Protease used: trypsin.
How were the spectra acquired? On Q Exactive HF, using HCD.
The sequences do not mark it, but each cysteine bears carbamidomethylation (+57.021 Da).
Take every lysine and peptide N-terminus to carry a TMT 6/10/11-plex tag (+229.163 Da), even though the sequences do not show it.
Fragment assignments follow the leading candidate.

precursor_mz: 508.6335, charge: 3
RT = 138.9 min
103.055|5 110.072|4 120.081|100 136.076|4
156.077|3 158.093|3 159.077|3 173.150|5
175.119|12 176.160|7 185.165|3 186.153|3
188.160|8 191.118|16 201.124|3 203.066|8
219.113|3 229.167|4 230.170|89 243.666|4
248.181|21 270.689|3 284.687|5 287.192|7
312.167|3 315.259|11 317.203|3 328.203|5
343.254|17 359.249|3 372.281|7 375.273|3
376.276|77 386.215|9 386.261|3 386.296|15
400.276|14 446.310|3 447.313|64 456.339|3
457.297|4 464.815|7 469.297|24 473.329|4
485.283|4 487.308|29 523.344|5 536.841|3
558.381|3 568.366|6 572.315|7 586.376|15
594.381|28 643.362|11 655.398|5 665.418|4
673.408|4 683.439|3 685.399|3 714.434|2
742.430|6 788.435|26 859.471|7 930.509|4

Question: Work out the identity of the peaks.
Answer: 376.28 -> y1 +K, 447.31 -> y2 +A, 594.38 -> y3 +F, 665.42 -> y4 +A, 287.19 -> b1 +G, 400.28 -> b2 +I, 487.31 -> b3 +S, 586.38 -> b4 +V, 673.41 -> b5 +S, 788.44 -> b6 +D, 859.47 -> b7 +A, 930.51 -> b8 +A, 359.25 -> y1-NH3, 469.30 -> b3-H2O, 568.37 -> b4-H2O, 655.40 -> b5-H2O, 372.28 -> a2, 558.38 -> a4, 191.12 -> int(AF-CO), 201.12 -> int(IS), 203.07 -> int(SD), 219.11 -> int(AF), 120.08 -> Imm-F, 230.17 -> whole tag

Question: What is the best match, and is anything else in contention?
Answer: GISVSDAAFAK [firm]
Looks chimeric with: LNEGVVISVGPGR (3+, m/z 509.30): 175.12 -> y1, 386.22 -> y4, 457.30 -> b2, 485.28 -> y5, 572.32 -> y6, 643.36 -> b4, 685.40 -> y7, 742.43 -> b5